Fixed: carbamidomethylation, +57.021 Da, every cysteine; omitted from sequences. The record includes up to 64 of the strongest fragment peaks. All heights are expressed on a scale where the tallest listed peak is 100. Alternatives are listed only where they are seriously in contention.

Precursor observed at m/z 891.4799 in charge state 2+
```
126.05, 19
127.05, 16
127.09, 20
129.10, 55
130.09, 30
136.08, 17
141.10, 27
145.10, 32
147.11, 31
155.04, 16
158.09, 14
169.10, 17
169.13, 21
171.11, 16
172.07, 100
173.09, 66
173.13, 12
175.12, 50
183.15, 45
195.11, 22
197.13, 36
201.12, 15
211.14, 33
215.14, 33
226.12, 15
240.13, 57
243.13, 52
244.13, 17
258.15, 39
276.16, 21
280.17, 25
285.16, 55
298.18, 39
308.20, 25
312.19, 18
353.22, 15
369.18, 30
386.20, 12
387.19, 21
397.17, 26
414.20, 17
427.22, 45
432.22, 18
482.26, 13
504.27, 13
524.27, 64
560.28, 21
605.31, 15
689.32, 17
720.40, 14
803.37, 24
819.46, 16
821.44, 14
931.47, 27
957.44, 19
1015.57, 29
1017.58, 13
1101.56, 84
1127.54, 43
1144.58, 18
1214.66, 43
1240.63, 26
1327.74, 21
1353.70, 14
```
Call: TAAPPLTDPVTLTVEEK
P(correct): 99%
Mods: none | Theoretical neutral mass: 1780.9458 Da | Explained intensity: 21% | Bond coverage: 7 of 16 | Measured neutral mass: 1780.945 Da | Stretches of unproven order: T1-A2, P4-D8, P9-L12, V14-E15
Peak identities:
```
126.05, 19 unknown
127.05, 16 unknown
127.09, 20 unknown
129.10, 55 y1-H2O+
130.09, 30 y1-NH3+
136.08, 17 unknown
141.10, 27 unknown
145.10, 32 a2+
147.11, 31 y1+
155.04, 16 unknown
158.09, 14 unknown
169.10, 17 unknown
169.13, 21 unknown
171.11, 16 unknown
172.07, 100 unknown
173.09, 66 b2+
173.13, 12 unknown
175.12, 50 unknown
183.15, 45 unknown
195.11, 22 unknown
197.13, 36 unknown
201.12, 15 unknown
211.14, 33 unknown
215.14, 33 unknown
226.12, 15 b3-H2O+
240.13, 57 unknown
243.13, 52 unknown
244.13, 17 b3+
258.15, 39 y2-H2O+
276.16, 21 y2+
280.17, 25 unknown
285.16, 55 unknown
298.18, 39 unknown
308.20, 25 unknown
312.19, 18 unknown
353.22, 15 unknown
369.18, 30 unknown
386.20, 12 unknown
387.19, 21 y3-H2O+
397.17, 26 unknown
414.20, 17 unknown
427.22, 45 unknown
432.22, 18 unknown
482.26, 13 unknown
504.27, 13 y4+
524.27, 64 unknown
560.28, 21 unknown
605.31, 15 y5+
689.32, 17 unknown
720.40, 14 unknown
803.37, 24 unknown
819.46, 16 unknown
821.44, 14 unknown
931.47, 27 unknown
957.44, 19 unknown
1015.57, 29 y9+
1017.58, 13 unknown
1101.56, 84 unknown
1127.54, 43 unknown
1144.58, 18 unknown
1214.66, 43 unknown
1240.63, 26 unknown
1327.74, 21 unknown
1353.70, 14 unknown
```

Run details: Cleavage enzyme: trypsin. Fragmentation mode: HCD.